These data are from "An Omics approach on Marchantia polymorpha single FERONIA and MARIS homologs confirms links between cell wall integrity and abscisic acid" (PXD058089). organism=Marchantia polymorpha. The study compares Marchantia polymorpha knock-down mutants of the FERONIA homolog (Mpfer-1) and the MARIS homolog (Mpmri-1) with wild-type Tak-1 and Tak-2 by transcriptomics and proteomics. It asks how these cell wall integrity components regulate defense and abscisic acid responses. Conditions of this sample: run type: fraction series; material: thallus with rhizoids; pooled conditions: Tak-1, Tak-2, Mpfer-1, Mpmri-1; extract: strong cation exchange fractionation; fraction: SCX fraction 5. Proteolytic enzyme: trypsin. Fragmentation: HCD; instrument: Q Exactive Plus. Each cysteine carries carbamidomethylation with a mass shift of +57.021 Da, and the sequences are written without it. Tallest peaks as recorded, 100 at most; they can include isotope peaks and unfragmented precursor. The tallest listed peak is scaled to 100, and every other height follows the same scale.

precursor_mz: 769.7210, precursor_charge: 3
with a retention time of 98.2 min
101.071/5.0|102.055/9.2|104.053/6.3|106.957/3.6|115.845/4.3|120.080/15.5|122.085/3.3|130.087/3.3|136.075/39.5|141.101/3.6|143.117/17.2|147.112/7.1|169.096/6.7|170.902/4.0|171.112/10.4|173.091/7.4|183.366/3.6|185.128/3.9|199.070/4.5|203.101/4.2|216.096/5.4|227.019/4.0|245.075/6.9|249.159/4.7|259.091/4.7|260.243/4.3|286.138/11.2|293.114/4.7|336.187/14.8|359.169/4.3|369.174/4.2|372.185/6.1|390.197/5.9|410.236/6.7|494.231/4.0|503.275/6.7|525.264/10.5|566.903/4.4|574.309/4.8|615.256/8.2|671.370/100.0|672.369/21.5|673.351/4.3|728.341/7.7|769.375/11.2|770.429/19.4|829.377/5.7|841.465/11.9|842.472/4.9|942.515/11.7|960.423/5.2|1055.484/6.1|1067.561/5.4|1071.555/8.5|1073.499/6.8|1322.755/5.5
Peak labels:
147.11,y1
390.20,y3
503.28,y4
574.31,y5
671.37,y6
336.19,y6 2+
841.47,y8
942.52,y9
1071.56,y10
171.11,b2
286.14,b3
615.26,b6
728.34,b7
829.38,b8
960.42,b9
1073.50,b10
130.09,y1-NH3
372.19,y3-H2O
1055.48,b10-H2O
143.12,a2
141.10,internal PA-CO
169.10,internal PA
173.09,internal TA
185.13,internal AL
245.08,internal DE
259.09,internal EE
410.24,internal PALQ
525.26,internal PALQD
101.07,immonium Q
102.06,immonium E
104.05,immonium M
136.08,immonium Y
672.37,y6 M+1
842.47,y8 M+1
Proposed peptide: GLDEEALTMLYETAVPALQDK
Match probability: 0.99
Other possibilities: nothing close
Mods: none
Chemical formula: C101H163N23O36S
Monoisotopic mass: 2306.1352 Da
Mass error: +2.6 ppm
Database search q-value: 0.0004
Precursor neutral mass: 2306.141 Da